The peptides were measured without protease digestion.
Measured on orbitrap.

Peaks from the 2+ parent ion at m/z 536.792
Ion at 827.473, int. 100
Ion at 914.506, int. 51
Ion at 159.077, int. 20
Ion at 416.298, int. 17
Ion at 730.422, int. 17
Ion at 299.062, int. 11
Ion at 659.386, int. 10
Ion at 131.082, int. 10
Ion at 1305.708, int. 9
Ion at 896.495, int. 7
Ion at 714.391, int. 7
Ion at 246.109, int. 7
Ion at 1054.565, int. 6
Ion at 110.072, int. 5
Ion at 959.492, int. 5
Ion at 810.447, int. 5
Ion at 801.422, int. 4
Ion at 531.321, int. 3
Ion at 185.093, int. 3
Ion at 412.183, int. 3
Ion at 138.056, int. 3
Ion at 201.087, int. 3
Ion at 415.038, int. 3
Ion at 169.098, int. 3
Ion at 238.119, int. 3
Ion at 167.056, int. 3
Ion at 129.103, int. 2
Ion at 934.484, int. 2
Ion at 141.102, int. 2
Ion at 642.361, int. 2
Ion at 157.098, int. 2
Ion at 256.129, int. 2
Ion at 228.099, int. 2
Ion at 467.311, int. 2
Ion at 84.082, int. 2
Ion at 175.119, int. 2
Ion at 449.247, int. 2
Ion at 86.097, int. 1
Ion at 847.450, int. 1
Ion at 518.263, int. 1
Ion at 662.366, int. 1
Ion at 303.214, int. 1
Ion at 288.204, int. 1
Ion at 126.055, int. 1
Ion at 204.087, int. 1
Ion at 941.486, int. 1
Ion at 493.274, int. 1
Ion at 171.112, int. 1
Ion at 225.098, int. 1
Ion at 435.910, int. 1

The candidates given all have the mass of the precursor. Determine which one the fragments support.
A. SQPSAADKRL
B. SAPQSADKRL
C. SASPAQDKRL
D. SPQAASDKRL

C: SASPAQDKRL.

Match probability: 99%
Annotated peaks: [(827.473, "y7"), (914.506, "y8"), (159.077, "b2"), (416.298, "y3"), (730.422, "y6"), (659.386, "y5"), (131.082, "a2"), (896.495, "y8-H2O"), (246.109, "b3"), (810.447, "y7-NH3"), (531.321, "y4"), (185.093, "internal SP"), (412.183, "internal PAQD"), (169.098, "internal PA"), (238.119, "internal ASP-H2O"), (141.102, "internal PA-CO"), (642.361, "y5-NH3"), (157.098, "internal SP-CO"), (256.129, "internal ASP"), (228.099, "b3-H2O"), (84.082, "K-NH3 immonium"), (449.247, "y8-NH3²⁺"), (86.097, "L/I immonium"), (288.204, "y2"), (941.486, "b9"), (493.274, "y9²⁺")]